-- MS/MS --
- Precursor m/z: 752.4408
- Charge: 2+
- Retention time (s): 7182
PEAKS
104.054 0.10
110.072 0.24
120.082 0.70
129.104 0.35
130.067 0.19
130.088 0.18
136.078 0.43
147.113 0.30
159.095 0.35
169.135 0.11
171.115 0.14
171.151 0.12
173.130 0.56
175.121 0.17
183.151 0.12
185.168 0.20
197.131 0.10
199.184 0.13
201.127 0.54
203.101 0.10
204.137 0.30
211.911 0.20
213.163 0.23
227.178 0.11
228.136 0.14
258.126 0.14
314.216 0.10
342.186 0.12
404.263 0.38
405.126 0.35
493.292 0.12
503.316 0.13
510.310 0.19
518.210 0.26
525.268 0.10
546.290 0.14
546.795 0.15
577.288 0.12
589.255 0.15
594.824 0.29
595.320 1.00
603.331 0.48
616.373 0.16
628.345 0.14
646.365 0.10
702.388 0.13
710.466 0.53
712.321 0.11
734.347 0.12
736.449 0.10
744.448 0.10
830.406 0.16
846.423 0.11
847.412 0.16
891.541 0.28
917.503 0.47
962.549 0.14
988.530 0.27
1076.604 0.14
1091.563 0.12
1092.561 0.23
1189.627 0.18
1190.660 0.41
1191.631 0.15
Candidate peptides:
1. SLINNAFQLVSIGK 99%
Modified residues: none | Cleavages seen: 9 of 13 | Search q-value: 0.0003 | From protein: Endoplasmic reticulum aminopeptidase 1 (ERAP1, Q9NZ08) | Location: 638-651 | Neutral mass: 1502.867 Da | Order not shown by the fragments: S1-L2, Q8-L9, V10-I12
Interpreted peaks: 120.082 = Imm-F | 129.104 = y1-18 | 130.088 = y1-17 | 147.113 = y1 | 173.130 = a2 | 201.127 = b2 | 204.137 = y2 | 503.316 = y5 | 525.268 = b5-17 | 595.320 = b6-18 | 744.448 = y7 | 891.541 = y8 | 962.549 = y9 | 1076.604 = y10 | 1190.660 = y11

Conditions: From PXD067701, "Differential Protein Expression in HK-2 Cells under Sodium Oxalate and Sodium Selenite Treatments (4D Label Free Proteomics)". Derived from Homo sapiens. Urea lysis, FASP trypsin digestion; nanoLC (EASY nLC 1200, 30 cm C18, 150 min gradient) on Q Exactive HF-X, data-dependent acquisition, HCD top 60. The proteins had been digested by trypsin. Fragmentation method: HCD.